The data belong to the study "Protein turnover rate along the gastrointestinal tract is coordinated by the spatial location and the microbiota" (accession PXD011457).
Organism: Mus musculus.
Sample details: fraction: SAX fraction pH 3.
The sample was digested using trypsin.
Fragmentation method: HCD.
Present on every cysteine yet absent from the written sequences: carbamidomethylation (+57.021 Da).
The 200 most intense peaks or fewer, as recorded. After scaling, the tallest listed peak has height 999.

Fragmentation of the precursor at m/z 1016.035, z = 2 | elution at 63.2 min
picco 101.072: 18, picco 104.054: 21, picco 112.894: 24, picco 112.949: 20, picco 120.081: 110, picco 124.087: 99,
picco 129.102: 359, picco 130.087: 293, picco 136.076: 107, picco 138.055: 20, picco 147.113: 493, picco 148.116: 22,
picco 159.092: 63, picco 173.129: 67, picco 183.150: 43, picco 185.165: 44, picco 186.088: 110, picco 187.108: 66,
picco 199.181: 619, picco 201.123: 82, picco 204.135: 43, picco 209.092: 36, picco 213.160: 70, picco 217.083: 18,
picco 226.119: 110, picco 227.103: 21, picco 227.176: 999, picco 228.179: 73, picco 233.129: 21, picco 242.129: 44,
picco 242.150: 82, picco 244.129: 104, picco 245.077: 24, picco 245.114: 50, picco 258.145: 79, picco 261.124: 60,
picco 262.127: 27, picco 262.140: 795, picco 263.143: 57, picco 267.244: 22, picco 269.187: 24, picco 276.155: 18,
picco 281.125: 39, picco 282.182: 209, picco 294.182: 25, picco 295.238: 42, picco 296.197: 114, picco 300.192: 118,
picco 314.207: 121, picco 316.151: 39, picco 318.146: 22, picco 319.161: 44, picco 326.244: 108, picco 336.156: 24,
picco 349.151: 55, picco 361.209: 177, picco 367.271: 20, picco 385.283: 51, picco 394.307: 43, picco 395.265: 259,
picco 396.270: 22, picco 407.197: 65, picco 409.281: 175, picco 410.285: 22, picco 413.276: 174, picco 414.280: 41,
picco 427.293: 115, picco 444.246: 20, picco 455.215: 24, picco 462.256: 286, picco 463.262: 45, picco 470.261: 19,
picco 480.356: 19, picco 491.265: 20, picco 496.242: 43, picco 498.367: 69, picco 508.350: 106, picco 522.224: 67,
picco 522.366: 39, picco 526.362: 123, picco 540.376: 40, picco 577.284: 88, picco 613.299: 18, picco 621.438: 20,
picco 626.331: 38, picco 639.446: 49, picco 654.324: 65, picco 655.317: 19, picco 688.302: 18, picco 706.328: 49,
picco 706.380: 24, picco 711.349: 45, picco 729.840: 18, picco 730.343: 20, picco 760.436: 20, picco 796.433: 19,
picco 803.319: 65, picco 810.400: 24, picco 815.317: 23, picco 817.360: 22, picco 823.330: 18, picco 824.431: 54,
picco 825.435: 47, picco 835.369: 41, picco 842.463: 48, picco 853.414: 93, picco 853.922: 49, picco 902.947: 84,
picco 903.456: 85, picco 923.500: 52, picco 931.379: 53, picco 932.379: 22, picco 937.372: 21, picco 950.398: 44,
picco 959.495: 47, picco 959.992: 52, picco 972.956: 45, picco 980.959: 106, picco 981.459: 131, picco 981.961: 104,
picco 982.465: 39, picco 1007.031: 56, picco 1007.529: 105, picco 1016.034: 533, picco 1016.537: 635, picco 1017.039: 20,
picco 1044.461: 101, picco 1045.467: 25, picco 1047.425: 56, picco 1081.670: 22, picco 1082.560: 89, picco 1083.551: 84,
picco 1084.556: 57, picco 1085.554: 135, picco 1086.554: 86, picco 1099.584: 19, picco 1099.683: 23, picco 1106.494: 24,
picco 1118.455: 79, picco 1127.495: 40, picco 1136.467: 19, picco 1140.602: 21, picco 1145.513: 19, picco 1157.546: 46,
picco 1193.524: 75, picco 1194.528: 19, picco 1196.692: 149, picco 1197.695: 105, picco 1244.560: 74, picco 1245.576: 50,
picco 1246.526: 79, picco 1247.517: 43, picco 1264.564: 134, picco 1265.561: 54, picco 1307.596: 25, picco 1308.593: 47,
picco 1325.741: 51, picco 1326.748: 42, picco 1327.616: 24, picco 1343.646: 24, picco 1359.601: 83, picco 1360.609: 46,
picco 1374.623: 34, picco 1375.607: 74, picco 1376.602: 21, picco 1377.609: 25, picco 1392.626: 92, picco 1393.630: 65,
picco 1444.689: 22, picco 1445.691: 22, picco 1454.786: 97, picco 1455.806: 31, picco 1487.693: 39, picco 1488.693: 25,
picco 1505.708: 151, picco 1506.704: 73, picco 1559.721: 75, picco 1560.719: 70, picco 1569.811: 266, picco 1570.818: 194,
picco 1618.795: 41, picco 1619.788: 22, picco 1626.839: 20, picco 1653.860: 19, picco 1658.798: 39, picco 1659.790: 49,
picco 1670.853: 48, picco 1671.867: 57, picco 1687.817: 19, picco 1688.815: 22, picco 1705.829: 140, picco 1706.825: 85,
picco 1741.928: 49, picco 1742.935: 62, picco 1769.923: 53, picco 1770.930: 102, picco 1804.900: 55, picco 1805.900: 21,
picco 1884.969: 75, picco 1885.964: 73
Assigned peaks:
mz,ion
147.113,y1
262.140,y2
361.209,y3
462.256,y4
577.284,y5
706.328,y6
835.369,y7
950.398,y8
1106.494,y9
1193.524,y10
1264.564,y11
1392.626,y12
1505.708,y13
1618.795,y14
1705.829,y15
853.414,y15++
1804.900,y16
902.947,y16++
959.495,y17++
227.176,b2
326.244,b3
413.276,b4
526.362,b5
639.446,b6
1081.670,b10
1196.692,b11
1325.741,b12
1454.786,b13
1569.811,b14
1670.853,b15
1769.923,b16
1884.969,b17
129.102,y1-H2O
130.087,y1-NH3
244.129,y2-H2O
245.114,y2-NH3
444.246,y4-H2O
817.360,y7-H2O
1374.623,y12-H2O
1375.607,y12-NH3
1487.693,y13-H2O
1687.817,y15-H2O
1688.815,y15-NH3
395.265,b4-H2O
508.350,b5-H2O
621.438,b6-H2O
199.181,a2
385.283,a4
498.367,a5
1741.928,a16
1007.031,precursor-H2O++
1007.529,precursor-NH3++
1016.034,precursor++
173.129,int. SL-CO
185.165,int. LV-CO
187.108,int. VS
201.123,int. SL
213.160,int. LV
217.083,int. DT
242.150,int. LQ
245.077,int. DE
282.182,int. LVS-H2O
296.197,int. SLL-H2O
300.192,int. LVS
314.207,int. SLL
316.151,int. DTV
101.072,imm Q
148.116,y1 iso1
228.179,b2 iso1
263.143,y2 iso1
396.270,b4-H2O iso1
414.280,b4 iso1
463.262,y4 iso1
853.922,y15++ iso1
903.456,y16++ iso1
959.992,y17++ iso1
1016.537,precursor++ iso1
1017.039,precursor++ iso2
1194.528,y10 iso1
1197.695,b11 iso1
1265.561,y11 iso1
1326.748,b12 iso1
1376.602,y12-NH3 iso1
1377.609,y12-NH3 iso2
1393.630,y12 iso1
1488.693,y13-H2O iso1
1506.704,y13 iso1
1570.818,b14 iso1
1619.788,y14 iso1
1671.867,b15 iso1
1706.825,y15 iso1
1742.935,a16 iso1
1770.930,b16 iso1
1805.900,y16 iso1
1885.964,b17 iso1
Sequences that fit:
1) ILVSLLQASRDEEDTVDK: 0.99
Intensity explained: 69%; Bond coverage: 17 of 17; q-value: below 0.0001; From protein: Annexin A13 (Anxa13, Q99JG3); Protein's organism: Mus musculus; Observed mass: 2030.055 Da